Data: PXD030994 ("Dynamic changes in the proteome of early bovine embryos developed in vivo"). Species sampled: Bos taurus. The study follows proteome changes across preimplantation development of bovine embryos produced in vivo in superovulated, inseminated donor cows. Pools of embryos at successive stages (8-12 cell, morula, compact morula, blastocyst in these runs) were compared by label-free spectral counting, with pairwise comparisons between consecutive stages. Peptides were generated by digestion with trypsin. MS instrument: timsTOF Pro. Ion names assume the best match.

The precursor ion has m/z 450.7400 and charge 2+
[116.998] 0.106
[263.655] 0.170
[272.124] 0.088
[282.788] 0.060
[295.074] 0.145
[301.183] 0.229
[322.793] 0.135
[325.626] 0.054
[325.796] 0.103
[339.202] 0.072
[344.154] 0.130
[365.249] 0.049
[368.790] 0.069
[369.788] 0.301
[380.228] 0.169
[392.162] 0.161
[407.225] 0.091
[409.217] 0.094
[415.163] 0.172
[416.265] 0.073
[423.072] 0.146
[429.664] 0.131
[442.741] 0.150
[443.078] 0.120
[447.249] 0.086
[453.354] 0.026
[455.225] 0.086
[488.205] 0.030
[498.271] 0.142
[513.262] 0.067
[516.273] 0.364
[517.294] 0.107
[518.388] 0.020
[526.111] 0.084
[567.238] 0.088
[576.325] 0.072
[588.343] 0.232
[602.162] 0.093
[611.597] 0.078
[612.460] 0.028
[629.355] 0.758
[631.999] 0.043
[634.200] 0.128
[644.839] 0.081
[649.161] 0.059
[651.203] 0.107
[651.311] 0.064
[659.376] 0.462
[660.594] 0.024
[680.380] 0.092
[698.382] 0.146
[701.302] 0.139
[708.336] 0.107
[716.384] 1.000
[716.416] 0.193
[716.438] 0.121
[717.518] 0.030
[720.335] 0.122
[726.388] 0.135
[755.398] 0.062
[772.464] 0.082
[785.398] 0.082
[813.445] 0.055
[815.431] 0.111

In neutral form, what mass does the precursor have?
Multiplying (m/z − 1.00728) by 2 gives a neutral mass of 899.465 Da.

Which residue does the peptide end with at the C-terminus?
K (lysine).

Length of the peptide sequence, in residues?
It has 10 residues.

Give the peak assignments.
y3: 301.183
y6: 516.273
y7: 629.355
y8: 716.384
y9: 813.445
y9(2+): 407.225
b3: 272.124
b6: 513.262
y6-H2O: 498.271
y8-H2O: 698.382

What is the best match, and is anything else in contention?
- SPSLAGSGPK (99%)

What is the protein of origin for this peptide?
Solute carrier family 7 member 4 (SLC7A4, E1BCI3), residues 448 to 457.

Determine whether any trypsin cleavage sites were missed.
None.

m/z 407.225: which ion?
mz=407.225; ion=y9(2+); description=the last 9 residues (PSLAGSGPK), charge 2+